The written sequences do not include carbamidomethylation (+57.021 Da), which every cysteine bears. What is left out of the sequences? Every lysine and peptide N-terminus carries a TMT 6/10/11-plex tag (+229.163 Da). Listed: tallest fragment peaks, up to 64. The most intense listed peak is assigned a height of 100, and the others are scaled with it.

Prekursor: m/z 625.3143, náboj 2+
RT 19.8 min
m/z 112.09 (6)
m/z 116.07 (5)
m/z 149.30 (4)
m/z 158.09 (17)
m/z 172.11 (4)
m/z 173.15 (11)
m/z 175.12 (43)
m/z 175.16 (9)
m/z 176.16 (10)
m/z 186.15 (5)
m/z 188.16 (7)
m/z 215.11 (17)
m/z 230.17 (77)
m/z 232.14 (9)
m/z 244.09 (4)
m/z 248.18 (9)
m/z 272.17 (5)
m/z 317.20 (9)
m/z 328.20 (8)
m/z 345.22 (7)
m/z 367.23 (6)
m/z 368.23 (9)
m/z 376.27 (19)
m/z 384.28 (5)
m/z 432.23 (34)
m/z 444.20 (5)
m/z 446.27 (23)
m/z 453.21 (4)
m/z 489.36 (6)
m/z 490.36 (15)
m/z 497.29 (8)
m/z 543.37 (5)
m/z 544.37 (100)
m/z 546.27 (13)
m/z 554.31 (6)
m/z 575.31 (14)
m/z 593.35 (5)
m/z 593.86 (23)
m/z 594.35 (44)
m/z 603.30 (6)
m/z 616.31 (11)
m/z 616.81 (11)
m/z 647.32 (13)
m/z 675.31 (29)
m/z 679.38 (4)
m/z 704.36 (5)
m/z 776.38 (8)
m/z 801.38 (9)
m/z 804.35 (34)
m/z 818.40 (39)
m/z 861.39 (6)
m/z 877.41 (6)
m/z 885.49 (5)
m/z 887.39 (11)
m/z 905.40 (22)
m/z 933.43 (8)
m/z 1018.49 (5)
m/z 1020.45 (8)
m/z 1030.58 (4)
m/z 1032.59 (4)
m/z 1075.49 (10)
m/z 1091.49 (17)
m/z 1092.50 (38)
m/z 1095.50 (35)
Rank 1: SDNEETLGR
How sure: 99%
Mods: only the fixed ones | Molecular formula: C47[13C]4H85N14[15N]O21 | Monoisotopic mass: 1248.6149 Da | Intensity explained: 50% | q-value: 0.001 | Measured neutral mass: 1248.614 Da | Order not fixed by the main ion series: none
Annotation: 175.12 = y1, 232.14 = y2, 345.22 = y3, 446.27 = y4, 575.31 = y5, 704.36 = y6, 818.40 = y7, 933.43 = y8, 317.20 = b1, 432.23 = b2, 546.27 = b3, 675.31 = b4, 804.35 = b5, 905.40 = b6, 1018.49 = b7, 158.09 = y1-17, 215.11 = y2-17, 328.20 = y3-17, 801.38 = y7-17, 887.39 = b6-18, 647.32 = a4, 877.41 = a6, 616.31 = precursor-18^2+, 616.81 = precursor-17^2+, 112.09 = imm R-17, 230.17 = cleaved tag

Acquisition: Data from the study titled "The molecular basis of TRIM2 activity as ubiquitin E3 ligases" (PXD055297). The study's record names Homo sapiens and Mus musculus. Conditions of this sample: method: TMT isobaric labelling, high pH reversed-phase fractionation, nanoLC-MS/MS DDA; fraction: fraction 11. Protease used: trypsin. Ions fragmented via HCD.